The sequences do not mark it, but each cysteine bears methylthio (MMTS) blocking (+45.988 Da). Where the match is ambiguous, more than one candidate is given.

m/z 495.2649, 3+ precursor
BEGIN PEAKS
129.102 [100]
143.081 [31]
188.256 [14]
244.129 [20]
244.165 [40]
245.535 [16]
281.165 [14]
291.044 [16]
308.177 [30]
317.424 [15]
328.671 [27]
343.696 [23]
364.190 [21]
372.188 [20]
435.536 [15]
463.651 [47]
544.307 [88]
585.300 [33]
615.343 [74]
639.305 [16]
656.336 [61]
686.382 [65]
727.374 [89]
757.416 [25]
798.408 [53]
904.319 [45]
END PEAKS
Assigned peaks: 244.165 = y2 +PK; 544.307 = y5 +GDK; 615.343 = y6 +A; 308.177 = y6 2+; 686.382 = y7 +A; 343.696 = y7 2+; 757.416 = y8 +A; 585.300 = b5; 656.336 = b6 +A; 328.671 = b6 2+; 727.374 = b7 +A; 364.190 = b7 2+; 798.408 = b8 +A; 129.102 = y1-H2O; 639.305 = b6-NH3; 143.081 = int(AA); 244.129 = int(DK); 372.188 = int(AGDK)
Top hit: KQQAEAAAAAGDKPK [secure]
Modifications: none; Monoisotopic mass: 1482.7791 Da; Share of listed intensity explained: 82%; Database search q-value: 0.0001; From protein: Lysine--tRNA ligase (AXG93_1862s1350, A0A176W7Y4); Protein positions: 54-68; Order not fixed by the main ion series: K1-E5, G11-K13, P14-K15

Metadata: This sample is of Marchantia polymorpha origin. Peptides were produced with trypsin as the protease. Mass spectrometer: Orbitrap Exploris 480. Fragmentation method: HCD.